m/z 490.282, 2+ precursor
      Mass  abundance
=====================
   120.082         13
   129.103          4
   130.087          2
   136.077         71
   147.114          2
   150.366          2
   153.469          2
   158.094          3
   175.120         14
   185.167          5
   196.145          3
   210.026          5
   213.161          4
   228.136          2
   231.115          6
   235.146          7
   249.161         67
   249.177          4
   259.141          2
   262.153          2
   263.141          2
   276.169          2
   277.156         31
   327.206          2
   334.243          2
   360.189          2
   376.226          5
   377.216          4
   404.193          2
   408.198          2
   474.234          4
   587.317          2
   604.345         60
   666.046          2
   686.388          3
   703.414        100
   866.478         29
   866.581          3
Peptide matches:
1. LYVLNTTR - 99%
Mods: none
Matched intensity: 88%
Cleavages seen: 6 of 7
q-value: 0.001
Precursor neutral mass: 978.549 Da
Cleavage: one end was not made by the enzyme
Peak assignments: y1 = 175.12, y2 = 276.17, y3 = 377.22, y5 = 604.35, y6 = 703.41, y7 = 866.48, b2 = 277.16, b3 = 376.23, y1-NH3 = 158.09, y3-NH3 = 360.19, y4-NH3 = 474.23, y5-NH3 = 587.32, b6-H2O = 686.39, a2 = 249.16, internal-VL-CO = 185.17, internal-VL = 213.16, internal-LN = 228.14, internal-YV-CO = 235.15, internal-YV = 263.14, internal-VLN = 327.21, Y immonium = 136.08

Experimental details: Digested with trypsin. The instrument was Orbitrap Exploris 480, and the fragmentation method was HCD.